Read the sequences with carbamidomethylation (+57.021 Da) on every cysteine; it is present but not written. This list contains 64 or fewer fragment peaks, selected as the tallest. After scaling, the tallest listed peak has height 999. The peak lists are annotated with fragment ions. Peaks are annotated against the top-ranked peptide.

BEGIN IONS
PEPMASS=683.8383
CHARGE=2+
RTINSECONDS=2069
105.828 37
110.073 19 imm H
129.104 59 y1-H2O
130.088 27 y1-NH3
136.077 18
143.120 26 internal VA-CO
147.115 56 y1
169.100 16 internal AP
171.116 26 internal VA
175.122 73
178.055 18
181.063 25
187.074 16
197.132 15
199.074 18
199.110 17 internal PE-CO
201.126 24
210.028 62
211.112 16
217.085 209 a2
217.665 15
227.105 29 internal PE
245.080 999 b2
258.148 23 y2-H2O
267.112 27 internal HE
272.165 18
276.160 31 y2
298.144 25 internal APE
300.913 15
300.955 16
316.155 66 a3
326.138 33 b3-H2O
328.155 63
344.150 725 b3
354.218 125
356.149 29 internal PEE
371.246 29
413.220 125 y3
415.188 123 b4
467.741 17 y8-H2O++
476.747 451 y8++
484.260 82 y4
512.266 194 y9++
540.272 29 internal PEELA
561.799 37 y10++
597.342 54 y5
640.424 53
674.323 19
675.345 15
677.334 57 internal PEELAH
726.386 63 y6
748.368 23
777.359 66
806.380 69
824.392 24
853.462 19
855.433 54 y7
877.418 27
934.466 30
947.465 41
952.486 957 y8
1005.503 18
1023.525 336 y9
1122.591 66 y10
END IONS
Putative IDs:
#1 DEVAPEELAHEK | 99%
Modifications: none | Formula: C58H91N15O23 | Calculated mass: 1365.6412 Da | Precursor mass error: +15.2 ppm | Share of listed intensity explained: 83% | Protein match: Elongation factor Ts (tsf, A0A1D2K631) | Observed mass: 1365.662 Da

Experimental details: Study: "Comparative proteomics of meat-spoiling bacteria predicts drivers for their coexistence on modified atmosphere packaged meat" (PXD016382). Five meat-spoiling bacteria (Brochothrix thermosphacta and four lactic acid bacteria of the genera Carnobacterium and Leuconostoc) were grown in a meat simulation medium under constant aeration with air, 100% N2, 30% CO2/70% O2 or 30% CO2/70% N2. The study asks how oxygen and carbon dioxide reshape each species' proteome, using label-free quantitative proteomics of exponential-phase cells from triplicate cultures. The digest was prepared with trypsin. The fragmentation method was HCD, and the measurements were made on Q Exactive HF-X.